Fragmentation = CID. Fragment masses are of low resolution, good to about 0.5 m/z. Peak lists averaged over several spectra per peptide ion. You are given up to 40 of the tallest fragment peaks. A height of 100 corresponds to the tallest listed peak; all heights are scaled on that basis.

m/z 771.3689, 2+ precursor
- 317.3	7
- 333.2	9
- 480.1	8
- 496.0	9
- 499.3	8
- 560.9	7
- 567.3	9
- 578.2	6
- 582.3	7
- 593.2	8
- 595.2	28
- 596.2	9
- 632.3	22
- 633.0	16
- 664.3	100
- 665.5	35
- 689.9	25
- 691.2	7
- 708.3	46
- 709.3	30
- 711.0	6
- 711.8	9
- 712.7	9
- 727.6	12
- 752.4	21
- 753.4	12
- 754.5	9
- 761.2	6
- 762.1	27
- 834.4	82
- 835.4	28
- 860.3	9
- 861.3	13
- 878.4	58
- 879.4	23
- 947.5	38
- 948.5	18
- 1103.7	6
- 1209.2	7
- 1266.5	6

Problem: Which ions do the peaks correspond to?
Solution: 333.2 is y3 +GEK | 480.1 is y4 +F | 567.3 is y5 +S | 664.3 is y6 +P | 834.4 is y8 +GL | 947.5 is y9 +L | 1103.7 is y11 +GV | 632.3 is y12++ +C[+57.0215] | 496.0 is b4 | 595.2 is b5 +V | 708.3 is b6 +L | 878.4 is b8 +GL | 1266.5 is b12 | 578.2 is b5-NH3 | 691.2 is b6-NH3 | 860.3 is b8-H2O | 596.2 is b5 M+1 | 665.5 is y6 M+1 | 835.4 is y8 M+1 | 879.4 is b8 M+1 | 948.5 is y9 M+1

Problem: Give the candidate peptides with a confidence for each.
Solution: DYC[+57.0215]GVLGLPSFGEK [secure]